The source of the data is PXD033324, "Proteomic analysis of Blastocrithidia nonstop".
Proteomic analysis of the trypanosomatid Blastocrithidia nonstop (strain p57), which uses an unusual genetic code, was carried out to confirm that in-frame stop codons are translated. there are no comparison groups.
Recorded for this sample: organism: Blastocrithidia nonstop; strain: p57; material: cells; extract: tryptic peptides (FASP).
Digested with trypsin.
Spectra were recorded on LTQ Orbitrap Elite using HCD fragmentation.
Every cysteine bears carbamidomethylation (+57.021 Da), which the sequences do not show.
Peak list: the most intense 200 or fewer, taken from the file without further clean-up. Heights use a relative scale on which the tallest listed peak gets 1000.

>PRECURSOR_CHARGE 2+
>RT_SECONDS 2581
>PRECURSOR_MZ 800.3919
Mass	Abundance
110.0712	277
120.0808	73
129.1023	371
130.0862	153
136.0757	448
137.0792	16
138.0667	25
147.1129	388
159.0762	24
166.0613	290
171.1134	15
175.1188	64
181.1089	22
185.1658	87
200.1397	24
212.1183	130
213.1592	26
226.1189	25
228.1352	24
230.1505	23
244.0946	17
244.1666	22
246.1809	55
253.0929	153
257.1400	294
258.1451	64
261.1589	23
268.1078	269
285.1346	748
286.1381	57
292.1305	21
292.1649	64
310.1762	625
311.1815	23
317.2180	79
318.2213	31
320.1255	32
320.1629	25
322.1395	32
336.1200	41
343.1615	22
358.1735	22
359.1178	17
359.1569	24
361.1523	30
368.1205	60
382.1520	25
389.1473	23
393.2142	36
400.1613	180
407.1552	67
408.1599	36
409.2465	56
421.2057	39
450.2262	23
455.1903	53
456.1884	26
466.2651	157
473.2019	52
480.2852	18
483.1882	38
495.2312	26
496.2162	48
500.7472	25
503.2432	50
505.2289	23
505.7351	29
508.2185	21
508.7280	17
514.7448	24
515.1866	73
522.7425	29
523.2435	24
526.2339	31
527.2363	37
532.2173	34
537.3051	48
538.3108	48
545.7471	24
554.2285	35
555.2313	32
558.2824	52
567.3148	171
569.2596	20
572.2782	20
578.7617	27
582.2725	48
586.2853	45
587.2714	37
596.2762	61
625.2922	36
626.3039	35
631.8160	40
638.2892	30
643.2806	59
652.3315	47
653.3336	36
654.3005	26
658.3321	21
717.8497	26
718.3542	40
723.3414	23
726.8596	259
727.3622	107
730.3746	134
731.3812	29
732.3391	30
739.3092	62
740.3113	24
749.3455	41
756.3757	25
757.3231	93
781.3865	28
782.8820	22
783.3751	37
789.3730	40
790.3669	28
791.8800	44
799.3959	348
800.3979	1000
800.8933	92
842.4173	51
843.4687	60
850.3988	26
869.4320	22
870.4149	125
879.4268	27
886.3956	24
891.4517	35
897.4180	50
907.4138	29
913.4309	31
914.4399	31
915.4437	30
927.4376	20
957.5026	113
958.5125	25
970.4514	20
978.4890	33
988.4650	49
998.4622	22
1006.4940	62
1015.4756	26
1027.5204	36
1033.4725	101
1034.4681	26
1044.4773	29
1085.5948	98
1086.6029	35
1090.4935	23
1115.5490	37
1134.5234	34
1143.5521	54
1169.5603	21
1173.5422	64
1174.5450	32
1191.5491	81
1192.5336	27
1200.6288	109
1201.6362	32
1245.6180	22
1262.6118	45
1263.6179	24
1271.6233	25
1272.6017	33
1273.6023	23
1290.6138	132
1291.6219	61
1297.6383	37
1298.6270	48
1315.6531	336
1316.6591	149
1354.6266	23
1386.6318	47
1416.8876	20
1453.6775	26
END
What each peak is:
- p 2+, 800.3979
- b2, 285.1346
- y2, 310.1762
- imm(Y), 136.0757
- y1, 147.1129
- y1-H2O, 129.1023
- y11, 1315.6531
- a2, 257.1400
- imm(H), 110.0712
- y12 2+, 726.8596
- b3, 400.1613
- y5, 567.3148
- y4, 466.2651
- int HD, 253.0929
- y1-NH3, 130.0862
- y11 13C, 1316.6591
- y6, 730.3746
- b11, 1290.6138
- b7, 870.4149
- y8, 957.5026
- y10, 1200.6288
- y12 2+ 13C, 727.3622
- b8, 1033.4725
- y9, 1085.5948
- b6, 757.3231
- p 2+ 13C, 800.8933
- b10, 1191.5491
- b4, 515.1866
- imm(F), 120.0808
- b10-H2O, 1173.5422
- int TGV, 258.1451
- y2-H2O, 292.1649
- b6-H2O, 739.3092
- b11 13C, 1291.6219
- b10 2+, 596.2762
- int HDD, 368.1205
- y7, 843.4687
- b5, 643.2806
- b2 13C, 286.1381
- y3, 409.2465
- int DDKN, 473.2019
- a7, 842.4173
- y11-NH3, 1298.6270
- int HDDK, 496.2162
- a11, 1262.6118
- p-NH3 2+, 791.8800
- y12-NH3 2+, 718.3542
- int YTGV, 421.2057
- b10-H2O 2+, 587.2714
- y11-H2O, 1297.6383
- y9 13C, 1086.6029
- b9, 1134.5234
- b11-H2O, 1272.6017
- b10-H2O 13C, 1174.5450
- int YTG, 322.1395
- y10 13C, 1201.6362
- y6 13C, 731.3812
- b8-H2O, 1015.4756
- b12, 1453.6775
- b8 13C, 1034.4681
- y12-H2O 2+, 717.8497
- y8 13C, 958.5125
- int GVY, 320.1629
- b3-H2O, 382.1520
- int DDK, 359.1569
- int NL-CO, 200.1397
- b6-H2O 13C, 740.3113
- a11 13C, 1263.6179
- int NL, 228.1352
- int TG, 159.0762
- y2 13C, 311.1815
- b11-H2O 13C, 1273.6023
- int DKN, 358.1735
- y11 2+, 658.3321
- b8-NH3 2+, 508.7280
- imm(Y) 13C, 137.0792
Peptide: FHDDKNLYTGVYK
Estimated confidence: 99%
Lower-ranked matches: none close
Mods: none | Chemical formula: C74H106N18O22 | Share of listed intensity explained: 68% | Bonds covered: 12 of 12 | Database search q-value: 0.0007